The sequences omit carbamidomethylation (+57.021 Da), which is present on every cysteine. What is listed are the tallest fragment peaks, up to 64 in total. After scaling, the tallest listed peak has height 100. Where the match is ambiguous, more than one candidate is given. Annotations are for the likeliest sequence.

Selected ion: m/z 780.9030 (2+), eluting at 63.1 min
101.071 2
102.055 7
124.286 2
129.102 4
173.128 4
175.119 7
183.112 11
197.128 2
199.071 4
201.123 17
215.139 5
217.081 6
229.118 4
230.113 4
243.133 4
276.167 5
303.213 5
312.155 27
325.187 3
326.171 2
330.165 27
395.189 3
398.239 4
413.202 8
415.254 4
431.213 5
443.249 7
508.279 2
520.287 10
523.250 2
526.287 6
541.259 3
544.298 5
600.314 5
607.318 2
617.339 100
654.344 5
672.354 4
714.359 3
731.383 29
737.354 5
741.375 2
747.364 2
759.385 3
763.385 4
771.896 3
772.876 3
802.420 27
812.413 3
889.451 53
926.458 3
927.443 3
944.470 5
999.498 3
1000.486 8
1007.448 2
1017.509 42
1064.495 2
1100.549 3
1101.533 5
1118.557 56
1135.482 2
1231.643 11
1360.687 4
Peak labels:
101.07,Q immonium
102.06,E immonium
173.13,a2
175.12,y1
183.11,b2-18
197.13,internal LT-18
199.07,internal SE-18
201.12,b2
215.14,internal LT
217.08,internal SE
230.11,internal TQ
243.13,internal EL
276.17,y2
312.16,b3-18
330.17,b3
415.25,a4
431.21,internal SELT
443.25,b4
520.29,y4
526.29,b5-18
544.30,b5
600.31,y5-17
607.32,y11-18^2
617.34,y5
654.34,b6-18
672.35,b6
714.36,y6-17
731.38,y6
741.38,b7-18
759.39,b7
771.90,precursor-18^2
802.42,y7
812.41,b8-18
889.45,y8
926.46,b9-18
927.44,b9-17
944.47,b9
999.50,y9-18
1000.49,y9-17
1017.51,y9
1100.55,y10-18
1101.53,y10-17
1118.56,y10
1231.64,y11
1360.69,y12
Interpretation: LSELTQSANPPFTR, probability 99%
Molecular formula: C68H109N19O23; Calculated monoisotopic mass: 1559.7944 Da; Matched intensity: 90%; Bond coverage: 11 of 13; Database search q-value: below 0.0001; Measured neutral mass: 1559.791 Da; Order not fixed by the main ion series: L1-S2, P11-F12

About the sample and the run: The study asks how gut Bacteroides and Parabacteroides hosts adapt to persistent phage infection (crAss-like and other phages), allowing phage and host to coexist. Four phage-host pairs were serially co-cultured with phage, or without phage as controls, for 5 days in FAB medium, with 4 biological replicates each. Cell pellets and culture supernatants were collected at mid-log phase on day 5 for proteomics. The protease used was trypsin. The peptide ions were fragmented by HCD; the mass spectrometer was Orbitrap Exploris 480.